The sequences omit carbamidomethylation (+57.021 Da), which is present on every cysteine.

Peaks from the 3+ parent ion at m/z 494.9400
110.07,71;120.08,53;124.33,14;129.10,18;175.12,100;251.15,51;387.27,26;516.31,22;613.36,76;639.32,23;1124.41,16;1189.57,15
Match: LHGTFTVNPELVR
Assignment confidence: good, 90%
Chemical formula: C67H107N19O19; Share of listed intensity explained: 87%; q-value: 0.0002
Peak assignments: H immonium (110.07) | F immonium (120.08) | y1 (175.12) | b2 (251.15) | y3 (387.27) | y4 (516.31) | y5 (613.36) | b6-H2O (639.32)

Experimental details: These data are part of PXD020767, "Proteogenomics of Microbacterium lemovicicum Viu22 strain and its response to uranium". The sample originates from Microbacterium sp. LEw-1055. The sample: strain: Viu22. Proteolytic enzyme: trypsin. Which instrument? Q Exactive HF.